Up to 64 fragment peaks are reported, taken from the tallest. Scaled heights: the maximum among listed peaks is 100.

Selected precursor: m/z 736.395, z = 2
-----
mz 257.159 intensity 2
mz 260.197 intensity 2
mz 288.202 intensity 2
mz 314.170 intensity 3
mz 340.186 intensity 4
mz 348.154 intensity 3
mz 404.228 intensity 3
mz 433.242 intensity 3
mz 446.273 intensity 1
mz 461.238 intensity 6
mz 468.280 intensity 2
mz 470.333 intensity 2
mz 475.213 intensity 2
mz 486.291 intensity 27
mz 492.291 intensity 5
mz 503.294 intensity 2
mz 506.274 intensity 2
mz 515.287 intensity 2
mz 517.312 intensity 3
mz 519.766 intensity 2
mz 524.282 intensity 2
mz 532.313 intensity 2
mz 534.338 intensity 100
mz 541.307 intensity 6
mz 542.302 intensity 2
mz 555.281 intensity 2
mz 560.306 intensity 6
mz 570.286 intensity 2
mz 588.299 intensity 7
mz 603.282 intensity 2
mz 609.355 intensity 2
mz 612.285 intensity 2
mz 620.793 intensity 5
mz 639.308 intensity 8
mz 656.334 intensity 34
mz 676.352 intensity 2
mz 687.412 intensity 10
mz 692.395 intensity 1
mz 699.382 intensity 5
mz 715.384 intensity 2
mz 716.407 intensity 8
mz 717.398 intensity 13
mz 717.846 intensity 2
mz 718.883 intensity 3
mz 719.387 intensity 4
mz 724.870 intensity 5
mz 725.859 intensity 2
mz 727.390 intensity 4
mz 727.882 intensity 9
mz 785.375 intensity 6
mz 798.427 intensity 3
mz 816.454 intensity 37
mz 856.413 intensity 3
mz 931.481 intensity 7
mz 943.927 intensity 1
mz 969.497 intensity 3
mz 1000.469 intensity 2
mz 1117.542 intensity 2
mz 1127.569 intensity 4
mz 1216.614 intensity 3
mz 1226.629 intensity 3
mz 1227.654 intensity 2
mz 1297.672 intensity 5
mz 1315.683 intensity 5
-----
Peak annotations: 503.294 = y5, 687.412 = y7 +AI, 816.454 = y8 +E, 931.481 = y9 +D, 1117.542 = y11 +GQ[Deamidated], 1216.614 = y12 +V, 1315.683 = y13 +V, 541.307 = b5, 656.334 = b6 +D, 785.375 = b7 +E, 856.413 = b8 +A, 969.497 = b9 +I, 1127.569 = b11 +SA, 1226.629 = b12 +V, 1297.672 = b13 +A, 524.282 = b5-NH3, 639.308 = b6-NH3, 519.766 = b10-H2O^2, 555.281 = b11-H2O^2, 727.390 = p-H2O^2, 727.882 = p-NH3^2, 314.170 = internal EAI
Match: RVVGQ[Deamidated]DEAISAVAR [near certain, 98%]
Modifications: deamidation on Q5
Calculated mass: 1470.7791 Da
Intensity explained: 38%
Bond coverage: 11 of 13
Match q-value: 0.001
Residues the ladder does not order: G4-Q5, S10-A11

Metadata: Peptides were generated by digestion with trypsin. The fragmentation method was CID, and the measurements were made on LTQ Orbitrap Velos.